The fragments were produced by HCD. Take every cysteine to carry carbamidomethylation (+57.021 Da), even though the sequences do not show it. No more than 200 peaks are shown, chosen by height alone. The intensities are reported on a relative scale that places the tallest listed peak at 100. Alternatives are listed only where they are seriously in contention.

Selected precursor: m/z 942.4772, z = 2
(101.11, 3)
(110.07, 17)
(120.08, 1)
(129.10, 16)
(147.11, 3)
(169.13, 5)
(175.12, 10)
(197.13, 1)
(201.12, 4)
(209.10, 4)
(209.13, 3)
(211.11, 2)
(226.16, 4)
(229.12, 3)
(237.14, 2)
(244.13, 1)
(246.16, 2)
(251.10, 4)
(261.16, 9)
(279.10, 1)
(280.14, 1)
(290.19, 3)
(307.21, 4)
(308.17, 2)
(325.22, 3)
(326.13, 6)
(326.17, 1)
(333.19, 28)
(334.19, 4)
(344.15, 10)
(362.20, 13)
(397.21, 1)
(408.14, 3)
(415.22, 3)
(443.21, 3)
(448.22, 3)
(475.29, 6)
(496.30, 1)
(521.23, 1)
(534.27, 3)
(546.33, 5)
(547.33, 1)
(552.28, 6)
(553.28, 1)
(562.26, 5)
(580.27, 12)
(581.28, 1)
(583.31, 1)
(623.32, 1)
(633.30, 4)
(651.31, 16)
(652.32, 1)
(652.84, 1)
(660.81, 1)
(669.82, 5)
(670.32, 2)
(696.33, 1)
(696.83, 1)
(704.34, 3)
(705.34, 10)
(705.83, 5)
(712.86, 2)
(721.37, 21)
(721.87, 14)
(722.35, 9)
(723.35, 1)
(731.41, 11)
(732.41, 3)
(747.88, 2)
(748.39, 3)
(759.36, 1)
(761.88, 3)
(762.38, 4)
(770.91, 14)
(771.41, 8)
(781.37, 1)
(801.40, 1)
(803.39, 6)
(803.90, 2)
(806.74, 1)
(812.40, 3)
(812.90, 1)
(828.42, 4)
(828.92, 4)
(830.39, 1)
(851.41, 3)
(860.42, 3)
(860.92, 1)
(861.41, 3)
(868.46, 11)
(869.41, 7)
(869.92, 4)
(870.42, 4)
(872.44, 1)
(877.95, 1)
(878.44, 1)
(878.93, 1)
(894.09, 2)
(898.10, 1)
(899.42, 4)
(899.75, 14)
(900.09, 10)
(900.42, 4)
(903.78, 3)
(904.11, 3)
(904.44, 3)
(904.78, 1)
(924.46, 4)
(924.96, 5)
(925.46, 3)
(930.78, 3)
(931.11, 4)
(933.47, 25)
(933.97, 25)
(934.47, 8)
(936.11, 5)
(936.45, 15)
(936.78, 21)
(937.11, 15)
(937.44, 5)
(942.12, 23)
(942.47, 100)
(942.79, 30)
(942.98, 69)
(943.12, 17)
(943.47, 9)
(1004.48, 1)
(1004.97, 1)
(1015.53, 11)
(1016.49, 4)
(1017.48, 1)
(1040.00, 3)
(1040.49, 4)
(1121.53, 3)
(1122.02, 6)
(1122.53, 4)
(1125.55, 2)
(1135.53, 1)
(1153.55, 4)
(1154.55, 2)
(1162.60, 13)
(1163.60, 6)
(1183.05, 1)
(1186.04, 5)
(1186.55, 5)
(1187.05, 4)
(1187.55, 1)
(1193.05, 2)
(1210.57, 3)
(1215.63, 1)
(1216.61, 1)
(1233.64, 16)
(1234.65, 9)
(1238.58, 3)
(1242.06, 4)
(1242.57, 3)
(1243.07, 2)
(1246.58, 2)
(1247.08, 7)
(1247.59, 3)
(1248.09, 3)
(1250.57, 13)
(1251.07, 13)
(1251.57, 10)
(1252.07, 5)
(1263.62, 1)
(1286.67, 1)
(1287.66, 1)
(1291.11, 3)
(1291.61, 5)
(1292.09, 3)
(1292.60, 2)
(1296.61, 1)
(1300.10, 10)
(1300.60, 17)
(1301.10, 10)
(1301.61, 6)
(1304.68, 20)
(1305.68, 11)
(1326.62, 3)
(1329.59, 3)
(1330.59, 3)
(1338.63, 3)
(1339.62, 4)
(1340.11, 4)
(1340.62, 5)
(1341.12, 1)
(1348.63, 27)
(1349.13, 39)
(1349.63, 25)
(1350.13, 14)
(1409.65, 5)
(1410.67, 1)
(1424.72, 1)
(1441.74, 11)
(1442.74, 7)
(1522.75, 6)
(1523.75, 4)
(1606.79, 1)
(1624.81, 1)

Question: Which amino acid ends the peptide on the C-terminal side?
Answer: Residue: lysine (K).

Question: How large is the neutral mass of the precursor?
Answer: Taking the proton mass 1.00728 off the m/z and then multiplying by 2 gives 1882.940 Da.

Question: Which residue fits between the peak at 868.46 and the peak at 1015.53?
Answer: Gap of 147.07 observed, consistent with residue mass 147.07 for phenylalanine (F).

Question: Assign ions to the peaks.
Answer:
Imm-K	101.11
Imm-H	110.07
Imm-F	120.08
y1-H2O	129.10
y1	147.11
a2	201.12
int(HA)	209.10
b2-H2O	211.11
b2	229.12
int(VH)	237.14
y2-NH3	244.13
y2	261.16
int(HAA)	280.14
int(VHA)	308.17
b3-H2O	326.13
b3	344.15
y3	362.20
a4	415.22
b4	443.21
y4	475.29
y5	546.33
y5 isotope	547.33
a5	552.28
a5 isotope	553.28
b5-H2O	562.26
b5	580.27
b5 isotope	581.28
a6	623.32
b6-H2O	633.30
b6	651.31
b6 isotope	652.32
y12^2	652.84
b12-H2O^2	660.81
b12^2	669.82
b12^2 isotope	670.32
b13-H2O^2	696.33
b13-H2O^2 isotope	696.83
b7-H2O	704.34
b13^2	705.34
b13^2 isotope	705.83
y13-NH3^2	712.86
y13^2	721.37
y13^2 isotope	721.87
b7	722.35
b7 isotope	723.35
y7	731.41
y7 isotope	732.41
b14^2	761.88
b14^2 isotope	762.38
y14^2	770.91
y14^2 isotope	771.41
b15-H2O^2	803.39
b15-H2O^2 isotope	803.90
b15^2	812.40
b15^2 isotope	812.90
y15^2	828.42
y15^2 isotope	828.92
b8-H2O	851.41
b16-H2O^2	860.42
b16-H2O^2 isotope	860.92
y8	868.46
y16^2	877.95
precursor-H2O^2	933.47
precursor-H2O^2 isotope	933.97
precursor-H2O^2 2nd isotope	934.47
y9	1015.53
b9	1016.49
a10	1125.55
b10-H2O	1135.53
b10	1153.55
b10 isotope	1154.55
y10	1162.60
y10 isotope	1163.60
b11	1210.57
y11-H2O	1215.63
y11-NH3	1216.61
y11	1233.64
y11 isotope	1234.65
y12-H2O	1286.67
y12	1304.68
y12 isotope	1305.68
b12	1338.63
b13	1409.65
b13 isotope	1410.67
y13-NH3	1424.72
y13	1441.74
y13 isotope	1442.74
b14	1522.75
b14 isotope	1523.75

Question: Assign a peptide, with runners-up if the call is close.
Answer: EVDVHAAFFHGQALTNK (almost certain)